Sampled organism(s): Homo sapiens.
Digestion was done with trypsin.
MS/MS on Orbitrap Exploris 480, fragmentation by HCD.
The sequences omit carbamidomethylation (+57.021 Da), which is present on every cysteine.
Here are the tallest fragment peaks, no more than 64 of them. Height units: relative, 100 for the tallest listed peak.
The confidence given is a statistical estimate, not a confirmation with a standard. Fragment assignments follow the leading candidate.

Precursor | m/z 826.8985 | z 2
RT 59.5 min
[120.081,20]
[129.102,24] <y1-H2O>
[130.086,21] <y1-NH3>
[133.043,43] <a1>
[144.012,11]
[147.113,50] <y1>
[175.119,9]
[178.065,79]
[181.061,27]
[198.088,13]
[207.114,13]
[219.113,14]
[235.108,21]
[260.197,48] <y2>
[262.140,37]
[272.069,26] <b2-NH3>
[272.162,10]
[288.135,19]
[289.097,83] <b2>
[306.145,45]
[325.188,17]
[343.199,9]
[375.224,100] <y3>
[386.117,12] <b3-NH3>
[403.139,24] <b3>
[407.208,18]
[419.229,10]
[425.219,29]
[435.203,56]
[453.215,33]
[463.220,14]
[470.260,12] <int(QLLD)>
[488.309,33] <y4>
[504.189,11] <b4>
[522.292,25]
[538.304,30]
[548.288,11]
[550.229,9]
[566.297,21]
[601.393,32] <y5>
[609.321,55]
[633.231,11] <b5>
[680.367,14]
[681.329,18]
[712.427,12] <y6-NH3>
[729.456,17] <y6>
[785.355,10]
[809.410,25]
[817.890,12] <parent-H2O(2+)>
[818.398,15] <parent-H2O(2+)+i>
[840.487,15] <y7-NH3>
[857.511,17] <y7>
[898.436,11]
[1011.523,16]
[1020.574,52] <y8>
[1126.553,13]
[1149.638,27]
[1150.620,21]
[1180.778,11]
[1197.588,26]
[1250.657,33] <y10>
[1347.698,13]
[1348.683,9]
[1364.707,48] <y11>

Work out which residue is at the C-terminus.
Lysine, i.e. K.

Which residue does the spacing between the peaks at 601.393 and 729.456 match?
The separation is 128.063, consistent with glutamine (Q) at residue mass 128.059.

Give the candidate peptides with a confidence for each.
{"CQNTEYQQLLDIK": "99%"}

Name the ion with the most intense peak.
Peak m/z 375.224 -> y3: the last 3 residues (DIK), charge 1+.

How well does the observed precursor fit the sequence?
m/z (calc) = 826.9011; error = -3.1 ppm.

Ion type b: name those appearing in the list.
b2, b3, b4 and b5.

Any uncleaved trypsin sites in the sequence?
No, none.